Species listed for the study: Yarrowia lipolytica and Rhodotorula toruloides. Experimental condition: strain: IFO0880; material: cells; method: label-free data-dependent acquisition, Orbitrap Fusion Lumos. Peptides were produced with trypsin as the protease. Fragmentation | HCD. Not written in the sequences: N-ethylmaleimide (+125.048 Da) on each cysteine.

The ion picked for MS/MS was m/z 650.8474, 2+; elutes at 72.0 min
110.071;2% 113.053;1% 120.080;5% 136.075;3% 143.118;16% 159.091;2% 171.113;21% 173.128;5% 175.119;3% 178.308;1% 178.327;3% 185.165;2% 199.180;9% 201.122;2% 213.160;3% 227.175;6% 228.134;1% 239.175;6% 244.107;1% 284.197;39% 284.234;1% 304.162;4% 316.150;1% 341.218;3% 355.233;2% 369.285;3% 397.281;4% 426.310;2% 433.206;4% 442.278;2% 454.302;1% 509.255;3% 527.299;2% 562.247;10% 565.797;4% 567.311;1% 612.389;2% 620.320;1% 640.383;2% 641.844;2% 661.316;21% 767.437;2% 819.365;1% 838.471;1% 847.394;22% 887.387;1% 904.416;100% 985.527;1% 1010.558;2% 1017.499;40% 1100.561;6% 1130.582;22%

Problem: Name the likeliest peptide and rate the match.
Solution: AVLLGWVEEER [firm]

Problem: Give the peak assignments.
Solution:
m/z 904.42: y7
m/z 1017.50: y8
m/z 284.20: b3
m/z 1130.58: y9
m/z 847.39: y6
m/z 661.32: y5
m/z 171.11: b2
m/z 143.12: a2
m/z 562.25: y4
m/z 199.18: int. LL-CO
m/z 227.18: int. LL
m/z 397.28: b4
m/z 565.80: y9²⁺
m/z 304.16: y2
m/z 433.21: y3
m/z 509.26: y8²⁺
m/z 175.12: y1
m/z 213.16: int. VL
m/z 369.29: a4
m/z 641.84: precursor-H2O²⁺
m/z 640.38: b6
m/z 426.31: a5
m/z 185.17: int. VL-CO
m/z 159.09: W immonium
m/z 612.39: a6
m/z 454.30: b5
m/z 887.39: y7-NH3
m/z 244.11: int. GW

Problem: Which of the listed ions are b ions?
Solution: b2, b3, b4, b5 and b6.